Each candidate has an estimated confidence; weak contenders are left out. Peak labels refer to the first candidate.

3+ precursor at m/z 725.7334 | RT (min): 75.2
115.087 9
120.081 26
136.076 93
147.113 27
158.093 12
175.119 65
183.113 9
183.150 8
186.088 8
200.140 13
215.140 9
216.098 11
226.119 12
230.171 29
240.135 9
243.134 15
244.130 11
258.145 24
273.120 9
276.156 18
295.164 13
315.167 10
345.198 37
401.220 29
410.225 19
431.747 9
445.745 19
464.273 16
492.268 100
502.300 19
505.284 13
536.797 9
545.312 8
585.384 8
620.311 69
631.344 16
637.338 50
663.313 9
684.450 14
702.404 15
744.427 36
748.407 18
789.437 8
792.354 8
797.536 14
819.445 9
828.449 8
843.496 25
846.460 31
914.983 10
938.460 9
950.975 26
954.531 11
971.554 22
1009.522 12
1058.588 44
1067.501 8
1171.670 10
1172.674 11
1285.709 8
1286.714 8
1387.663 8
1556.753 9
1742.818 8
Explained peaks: 175.119 y1 +R; 502.300 y4 +LVD; 631.344 y5 +E; 744.427 y6 +I; 843.496 y7 +V; 971.554 y8 +Q; 1058.588 y9 +S; 1171.670 y10 +L; 1285.709 y11 +N; 748.407 b5; 819.445 b6 +A; 410.225 b6^2+; 445.745 b7^2+ +A; 158.093 y1-17; 273.120 y2-17; 954.531 y8-17; 401.220 b6-18^2+; 828.449 b14-18^2+; 315.167 internal-NLS; 230.171 cleaved tag; 1172.674 y10 isotope; 1286.714 y11 isotope
Proposed sequence: STSDK[TMT6plex]AANLSQVIELVDR (confidence 0.99)
PTMs: a TMT 6/10/11-plex tag on K5; Molecular formula: C89[13C]4H160N25[15N]O33; Precursor mass error: +1.7 ppm; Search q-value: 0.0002; Protein match: Nitrilase and fragile histidine triad fusion protein NitFhit (NitFhit, O76464); Residues: 42-59; Species: Drosophila melanogaster; Order not fixed by the main ion series: S1-K5, L15-D17

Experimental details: The sample was taken from Drosophila melanogaster. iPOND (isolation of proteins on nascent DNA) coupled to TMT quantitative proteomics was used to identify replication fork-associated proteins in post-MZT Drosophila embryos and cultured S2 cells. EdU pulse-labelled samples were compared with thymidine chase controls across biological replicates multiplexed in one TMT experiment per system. Sample details: extract: iPOND streptavidin pull-down of EdU-labelled nascent chromatin; multiplexed conditions: EdU pulse and thymidine chase replicates. The peptides result from digestion with trypsin. Ions fragmented via HCD.